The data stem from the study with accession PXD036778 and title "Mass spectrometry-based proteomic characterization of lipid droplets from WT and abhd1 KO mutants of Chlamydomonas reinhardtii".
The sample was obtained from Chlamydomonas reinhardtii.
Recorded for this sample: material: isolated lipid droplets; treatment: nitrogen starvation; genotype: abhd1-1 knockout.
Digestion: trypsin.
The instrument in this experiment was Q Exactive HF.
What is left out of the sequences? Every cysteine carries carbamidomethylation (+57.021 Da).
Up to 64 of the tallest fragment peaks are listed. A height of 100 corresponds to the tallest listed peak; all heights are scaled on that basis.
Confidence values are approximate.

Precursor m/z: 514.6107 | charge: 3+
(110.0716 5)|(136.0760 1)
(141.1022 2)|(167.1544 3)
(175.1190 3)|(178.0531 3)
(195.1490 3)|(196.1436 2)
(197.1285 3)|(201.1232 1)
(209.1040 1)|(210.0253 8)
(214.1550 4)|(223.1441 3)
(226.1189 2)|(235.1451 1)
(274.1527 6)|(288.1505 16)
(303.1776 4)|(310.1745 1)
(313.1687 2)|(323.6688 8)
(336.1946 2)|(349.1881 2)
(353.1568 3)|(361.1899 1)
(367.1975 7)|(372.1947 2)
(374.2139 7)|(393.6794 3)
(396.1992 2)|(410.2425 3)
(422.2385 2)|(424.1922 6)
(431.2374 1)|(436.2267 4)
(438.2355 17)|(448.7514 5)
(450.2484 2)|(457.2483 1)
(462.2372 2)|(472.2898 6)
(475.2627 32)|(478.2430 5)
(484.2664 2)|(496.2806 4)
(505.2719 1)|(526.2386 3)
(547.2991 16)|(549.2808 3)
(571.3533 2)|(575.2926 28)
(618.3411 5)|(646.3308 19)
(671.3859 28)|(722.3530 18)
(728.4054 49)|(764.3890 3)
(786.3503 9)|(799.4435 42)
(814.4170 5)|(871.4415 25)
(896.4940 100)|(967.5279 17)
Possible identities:
1. RSVEAKQPQSQQR: secure
Modifications: none | Formula: C62H108N24O22 | Monoisotopic mass: 1540.8070 Da | Share of listed intensity explained: 45% | Backbone bonds with an ion: 6 of 12 | Species: Chlamydomonas reinhardtii | Neutral mass: 1540.810 Da
Labelled peaks:
ion	m/z
y1	175.1190
QP internal	226.1189
y2	303.1776
y5++	323.6688
b6++	336.1946
y6++	372.1947
y3	431.2374
y7++	436.2267
b8++	448.7514
b10-H2O++	547.2991
y5	646.3308
b6	671.3859
b7	799.4435
y7	871.4415
b8	896.4940